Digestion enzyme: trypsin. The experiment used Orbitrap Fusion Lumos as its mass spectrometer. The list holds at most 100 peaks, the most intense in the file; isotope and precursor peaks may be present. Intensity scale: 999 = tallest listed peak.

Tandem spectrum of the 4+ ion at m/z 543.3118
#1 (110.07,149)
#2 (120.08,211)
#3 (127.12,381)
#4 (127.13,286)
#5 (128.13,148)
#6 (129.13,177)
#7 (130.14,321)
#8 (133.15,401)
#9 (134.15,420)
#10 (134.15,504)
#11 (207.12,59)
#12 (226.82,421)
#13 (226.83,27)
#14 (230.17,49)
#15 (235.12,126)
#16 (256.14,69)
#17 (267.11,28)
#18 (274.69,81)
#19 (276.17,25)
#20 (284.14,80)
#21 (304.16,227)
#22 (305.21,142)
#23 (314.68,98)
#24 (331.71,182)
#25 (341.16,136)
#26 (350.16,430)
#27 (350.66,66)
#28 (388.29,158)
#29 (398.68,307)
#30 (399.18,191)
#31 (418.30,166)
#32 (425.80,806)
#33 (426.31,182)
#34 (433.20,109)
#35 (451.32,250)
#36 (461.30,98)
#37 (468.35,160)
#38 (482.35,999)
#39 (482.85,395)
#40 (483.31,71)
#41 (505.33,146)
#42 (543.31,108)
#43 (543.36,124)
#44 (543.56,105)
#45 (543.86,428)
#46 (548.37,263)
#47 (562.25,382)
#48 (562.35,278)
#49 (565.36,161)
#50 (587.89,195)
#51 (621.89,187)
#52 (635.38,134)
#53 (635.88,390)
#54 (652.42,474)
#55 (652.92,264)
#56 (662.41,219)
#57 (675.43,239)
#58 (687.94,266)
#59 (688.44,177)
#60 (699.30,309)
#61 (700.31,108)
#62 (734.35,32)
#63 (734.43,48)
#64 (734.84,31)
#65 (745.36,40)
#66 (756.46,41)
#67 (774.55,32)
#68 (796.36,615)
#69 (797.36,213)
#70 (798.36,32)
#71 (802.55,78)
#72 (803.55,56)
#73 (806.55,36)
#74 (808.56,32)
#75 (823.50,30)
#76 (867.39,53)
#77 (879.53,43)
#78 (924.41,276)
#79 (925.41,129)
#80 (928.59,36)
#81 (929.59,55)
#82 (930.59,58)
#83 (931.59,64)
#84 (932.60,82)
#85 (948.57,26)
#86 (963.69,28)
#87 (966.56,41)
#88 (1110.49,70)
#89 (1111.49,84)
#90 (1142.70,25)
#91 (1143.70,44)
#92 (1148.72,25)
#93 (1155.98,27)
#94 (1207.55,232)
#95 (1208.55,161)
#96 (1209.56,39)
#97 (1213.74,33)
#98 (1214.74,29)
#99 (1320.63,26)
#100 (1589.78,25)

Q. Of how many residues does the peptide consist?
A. 13 residues.

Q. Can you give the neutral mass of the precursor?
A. It is 2169.218 Da, since (m/z − 1.00728) × 4 gives that value.

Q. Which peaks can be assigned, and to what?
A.
304.16 → y2
433.20 → y3
562.25 → y4
699.30 → y5
350.16 → y5^2+
796.36 → y6
398.68 → y6^2+
867.39 → y7
924.41 → y8
1110.49 → y9
1207.55 → y10
1320.63 → y11
418.30 → b1
425.80 → b2^2+
963.69 → b3
482.35 → b3^2+
652.42 → b6^2+
687.94 → b7^2+
207.12 → internal-PH-CO
235.12 → internal-PH
256.14 → internal-PW-CO
267.11 → internal-HE
284.14 → internal-PW
341.16 → internal-PWG
110.07 → H immonium
305.21 → intact tag
127.12 → tag reporter
127.13 → tag reporter
128.13 → tag reporter
129.13 → tag reporter
130.14 → tag reporter
133.15 → tag reporter
134.15 → tag reporter
134.15 → tag reporter
350.66 → y5^2+ isotope
399.18 → y6^2+ isotope
426.31 → b2^2+ isotope
482.85 → b3^2+ isotope
652.92 → b6^2+ isotope
688.44 → b7^2+ isotope
700.31 → y5 isotope
797.36 → y6 isotope
798.36 → y6 2nd isotope
925.41 → y8 isotope
1111.49 → y9 isotope
1208.55 → y10 isotope
1209.56 → y10 2nd isotope

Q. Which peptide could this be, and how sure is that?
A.
- [+304.2071]-IK[+304.2071]LPWGAPHEEER (99%)

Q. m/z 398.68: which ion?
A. m/z 398.68 is identified as y6^2+, representing the last 6 residues (PHEEER), charge 2+.